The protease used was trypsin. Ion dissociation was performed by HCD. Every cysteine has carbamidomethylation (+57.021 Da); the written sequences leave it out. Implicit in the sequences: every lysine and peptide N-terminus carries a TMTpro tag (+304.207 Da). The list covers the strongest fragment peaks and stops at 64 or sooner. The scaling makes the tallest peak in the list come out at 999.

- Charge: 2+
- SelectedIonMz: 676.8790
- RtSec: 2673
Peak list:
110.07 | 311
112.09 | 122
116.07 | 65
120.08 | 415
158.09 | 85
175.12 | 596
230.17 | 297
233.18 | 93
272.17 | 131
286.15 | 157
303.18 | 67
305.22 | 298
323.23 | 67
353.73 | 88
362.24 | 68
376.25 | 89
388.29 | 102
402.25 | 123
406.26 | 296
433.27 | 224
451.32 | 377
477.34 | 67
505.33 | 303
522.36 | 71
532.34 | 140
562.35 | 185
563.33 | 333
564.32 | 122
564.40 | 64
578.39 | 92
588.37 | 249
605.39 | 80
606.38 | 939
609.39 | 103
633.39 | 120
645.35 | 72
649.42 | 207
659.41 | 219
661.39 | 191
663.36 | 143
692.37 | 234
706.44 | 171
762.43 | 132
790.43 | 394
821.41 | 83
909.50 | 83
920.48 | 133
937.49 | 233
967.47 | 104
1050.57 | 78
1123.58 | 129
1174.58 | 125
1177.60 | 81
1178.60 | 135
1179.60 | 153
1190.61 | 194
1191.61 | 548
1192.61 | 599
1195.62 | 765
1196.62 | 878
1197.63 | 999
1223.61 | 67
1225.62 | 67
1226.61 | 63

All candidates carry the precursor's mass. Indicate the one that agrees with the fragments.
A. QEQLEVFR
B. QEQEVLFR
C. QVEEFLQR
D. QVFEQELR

QVEEFLQR, labeled C. Looking at matched b and y ions, we get 3 for A, 3 for B, 12 for C and 5 for D.

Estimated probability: 99%
Ions assigned: immonium R-17 112.09, immonium F 120.08, y1-17 158.09, y1 175.12, y2-17 286.15, y2 303.18, tag ion 305.22, b1 433.27, b2 532.34, y4 563.33, a3 633.39, b3 661.39, y5 692.37, a4 762.43, b4 790.43, y6 821.41, a5 909.50, y7 920.48, b5 937.49, b6 1050.57